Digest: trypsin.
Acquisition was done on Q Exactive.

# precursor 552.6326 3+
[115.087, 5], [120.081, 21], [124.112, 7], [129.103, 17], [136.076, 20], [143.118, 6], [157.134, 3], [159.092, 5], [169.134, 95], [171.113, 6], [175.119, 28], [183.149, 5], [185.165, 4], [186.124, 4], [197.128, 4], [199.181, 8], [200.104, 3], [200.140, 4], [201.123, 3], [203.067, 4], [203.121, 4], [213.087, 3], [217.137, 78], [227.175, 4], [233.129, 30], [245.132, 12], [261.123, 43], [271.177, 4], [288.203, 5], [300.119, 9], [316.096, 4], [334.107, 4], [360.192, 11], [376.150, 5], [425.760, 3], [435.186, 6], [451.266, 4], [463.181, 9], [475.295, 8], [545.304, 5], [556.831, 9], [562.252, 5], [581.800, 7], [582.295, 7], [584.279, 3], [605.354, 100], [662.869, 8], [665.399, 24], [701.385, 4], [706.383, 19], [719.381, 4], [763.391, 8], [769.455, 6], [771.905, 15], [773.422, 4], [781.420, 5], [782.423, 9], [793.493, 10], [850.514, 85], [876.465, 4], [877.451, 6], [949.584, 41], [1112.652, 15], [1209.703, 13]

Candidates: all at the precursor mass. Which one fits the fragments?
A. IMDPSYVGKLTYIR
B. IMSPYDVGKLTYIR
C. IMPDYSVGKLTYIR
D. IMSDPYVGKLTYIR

IMSDPYVGKLTYIR, listed as D.

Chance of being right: 99%
Explained peaks: 605.354 y10++, 850.514 y7+, 217.137 a2+, 261.123 PY internal, 949.584 y8+, 233.129 PY-CO internal, 175.119 y1+, 665.399 y5+, 136.076 Y immonium, 706.383 y12++, 771.905 y13++, 1112.652 y9+, 1209.703 y10+, 245.132 b2+, 360.192 PYV internal, 793.493 y6+, 463.181 SDPY internal, 300.119 SDP internal, 556.831 y9++, 763.391 y13-NH3++, 662.869 y11++, 475.295 y8++, 376.150 DPY internal, 288.203 y2+, 186.124 GK internal, 451.266 y3+, 334.107 MSD internal, 316.096 MSD-H2O internal, 203.067 SD internal, 271.177 y2-NH3+, 213.087 DP internal, 425.760 y7++